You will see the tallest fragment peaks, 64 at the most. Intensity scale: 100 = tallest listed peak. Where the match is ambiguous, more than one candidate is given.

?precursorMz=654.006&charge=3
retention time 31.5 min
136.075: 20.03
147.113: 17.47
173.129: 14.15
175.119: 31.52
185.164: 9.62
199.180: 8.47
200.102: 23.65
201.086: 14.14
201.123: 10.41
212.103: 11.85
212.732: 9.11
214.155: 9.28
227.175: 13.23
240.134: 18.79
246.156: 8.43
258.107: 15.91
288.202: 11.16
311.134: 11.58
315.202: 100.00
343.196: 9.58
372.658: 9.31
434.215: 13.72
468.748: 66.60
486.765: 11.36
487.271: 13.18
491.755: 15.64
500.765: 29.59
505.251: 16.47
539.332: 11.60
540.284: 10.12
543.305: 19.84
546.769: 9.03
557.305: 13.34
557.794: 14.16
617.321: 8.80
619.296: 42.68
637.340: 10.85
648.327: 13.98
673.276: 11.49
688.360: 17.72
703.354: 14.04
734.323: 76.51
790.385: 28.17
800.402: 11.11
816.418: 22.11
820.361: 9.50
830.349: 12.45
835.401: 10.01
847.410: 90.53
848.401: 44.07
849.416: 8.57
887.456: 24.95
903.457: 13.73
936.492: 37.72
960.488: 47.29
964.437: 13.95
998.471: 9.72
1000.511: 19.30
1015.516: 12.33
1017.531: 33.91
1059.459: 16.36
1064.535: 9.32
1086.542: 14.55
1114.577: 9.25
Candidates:
1. KEHGGKYTVILDNAVC[+57.0215]R 99%
Formula: C84H138N26O26S; Explained intensity: 36%; Bonds covered: 9 of 16; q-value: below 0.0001; Neutral mass: 1958.996 Da; Order taken from the database: K1-K6, T8-V9, V15-C16
Fragment ions: y1 (175.12), y3 (434.22), y4 (505.25), y5 (619.30), y6 (734.32), y7 (847.41), y8 (960.49), b6 (637.34), b7 (800.40), b9 (1000.51), b9^2 (500.77), b10^2 (557.31), b2-18 (240.13), b9-18^2 (491.76), prec-17^3 (648.33), imm(Y) (136.08)

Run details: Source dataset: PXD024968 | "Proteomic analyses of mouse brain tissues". This one is from Mus musculus. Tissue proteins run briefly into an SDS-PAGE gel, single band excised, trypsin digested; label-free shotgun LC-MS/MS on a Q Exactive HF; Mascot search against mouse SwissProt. Enzymatic digestion was performed using trypsin. Peptides were fragmented with HCD and the spectra were recorded on Q Exactive HF.